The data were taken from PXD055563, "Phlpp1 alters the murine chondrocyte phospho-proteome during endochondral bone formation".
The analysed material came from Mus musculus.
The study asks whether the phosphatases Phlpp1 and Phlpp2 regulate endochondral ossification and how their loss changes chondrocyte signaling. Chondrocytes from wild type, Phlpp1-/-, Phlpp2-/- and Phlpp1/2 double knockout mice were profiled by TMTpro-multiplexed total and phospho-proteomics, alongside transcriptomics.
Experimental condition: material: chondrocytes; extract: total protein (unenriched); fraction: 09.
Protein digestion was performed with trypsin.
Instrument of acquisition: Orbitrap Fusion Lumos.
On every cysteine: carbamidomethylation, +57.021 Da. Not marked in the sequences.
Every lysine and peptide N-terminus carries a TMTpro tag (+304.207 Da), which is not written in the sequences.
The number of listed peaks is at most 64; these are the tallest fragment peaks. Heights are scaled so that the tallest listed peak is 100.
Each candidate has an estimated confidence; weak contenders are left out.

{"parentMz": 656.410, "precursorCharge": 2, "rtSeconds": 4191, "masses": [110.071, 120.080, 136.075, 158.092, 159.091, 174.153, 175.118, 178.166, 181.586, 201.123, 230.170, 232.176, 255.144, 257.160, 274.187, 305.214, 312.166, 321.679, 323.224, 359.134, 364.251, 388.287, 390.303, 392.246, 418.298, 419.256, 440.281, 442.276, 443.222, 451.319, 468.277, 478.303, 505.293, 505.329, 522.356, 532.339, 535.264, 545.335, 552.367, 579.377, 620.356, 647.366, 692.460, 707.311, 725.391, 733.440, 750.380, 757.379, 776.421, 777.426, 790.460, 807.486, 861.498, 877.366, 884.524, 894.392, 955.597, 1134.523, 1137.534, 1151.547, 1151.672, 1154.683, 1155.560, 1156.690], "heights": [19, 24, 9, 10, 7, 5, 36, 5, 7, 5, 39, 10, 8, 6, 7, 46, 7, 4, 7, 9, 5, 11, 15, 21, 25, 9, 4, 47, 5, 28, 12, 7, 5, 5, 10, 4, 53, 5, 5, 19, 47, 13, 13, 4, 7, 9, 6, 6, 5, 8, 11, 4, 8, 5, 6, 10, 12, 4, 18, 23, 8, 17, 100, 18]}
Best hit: SLDIGAK
ID confidence: confident, 99%
Calculated mass: 1310.8055 Da | Explained intensity: 24% | Species: Mus musculus
Peak assignments: cleaved tag = 305.214, a1 = 364.251, b1 = 392.246, y1 = 451.319, b2 = 505.329, y2 = 522.356, y3 = 579.377, b3 = 620.356, y4 = 692.460, b4 = 733.440, b5 = 790.460, y5 = 807.486, b6 = 861.498